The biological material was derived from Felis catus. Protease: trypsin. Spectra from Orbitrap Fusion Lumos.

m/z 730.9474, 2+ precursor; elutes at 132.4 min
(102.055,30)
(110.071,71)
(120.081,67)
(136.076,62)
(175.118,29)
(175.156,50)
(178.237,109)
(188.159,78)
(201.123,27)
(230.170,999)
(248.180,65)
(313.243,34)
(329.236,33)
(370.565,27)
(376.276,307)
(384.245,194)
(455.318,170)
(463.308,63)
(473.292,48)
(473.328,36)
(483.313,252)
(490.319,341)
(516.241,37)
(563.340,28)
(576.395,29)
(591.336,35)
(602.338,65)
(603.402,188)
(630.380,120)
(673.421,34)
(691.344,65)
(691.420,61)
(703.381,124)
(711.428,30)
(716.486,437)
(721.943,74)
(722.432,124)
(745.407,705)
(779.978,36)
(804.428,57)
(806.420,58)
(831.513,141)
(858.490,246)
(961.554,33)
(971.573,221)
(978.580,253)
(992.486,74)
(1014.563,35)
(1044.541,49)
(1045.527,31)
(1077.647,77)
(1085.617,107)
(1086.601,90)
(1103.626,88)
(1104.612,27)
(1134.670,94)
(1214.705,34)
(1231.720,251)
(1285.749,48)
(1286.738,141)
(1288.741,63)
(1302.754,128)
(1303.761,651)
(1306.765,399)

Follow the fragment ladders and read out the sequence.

Precursor m/z 730.9474, charge 2+, neutral mass 1459.880 Da.

y series, read from the C-terminus, starting from water plus a proton (19.018):
y1 376.276: +357.258 = K(+229.16)
y2 490.319: +114.043 = N
y3 603.402: +113.083 = L/I
y4 716.486: +113.084 = L/I
y5 831.513: +115.027 = D
y6 978.580: +147.067 = F
y7 1077.647: +99.067 = V
y8 1134.670: +57.023 = G
From the last y ion to the whole peptide (MH+): 326.22 = P with the terminal +229.16

Here is the b series, read from the N-terminus and starting from a proton (1.007):
b2 384.245: +383.238 = a mass that would fit G + P, after taking off the terminal +229.16
b3 483.313: +99.068 = V
b4 630.380: +147.067 = F
b5 745.407: +115.027 = D
b6 858.490: +113.083 = L/I
b7 971.573: +113.083 = L/I
b8 1085.617: +114.044 = N
Delta (MH+ - H2O - last b): 357.26 = K(+229.16)

The match is the peptide (+229.16)-PGVFDLINK(+229.16). Its calculated mass is 1459.880 Da. The steps do not tell L from I, so the letters chosen there are not shown by the ladders.

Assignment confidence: firm
Fragment matches: y1 376.276; y2 490.319; y3 603.402; y4 716.486; y5 831.513; y6 978.580; y7 1077.647; y8 1134.670; b2 384.245; b3 483.313; b4 630.380; b5 745.407; b6 858.490; b7 971.573; b8 1085.617; y2-NH3 473.292; y6-NH3 961.554; a3 455.318; parent-H2O++ 721.943; parent-NH3++ 722.432; imm F 120.081; intact tag 230.170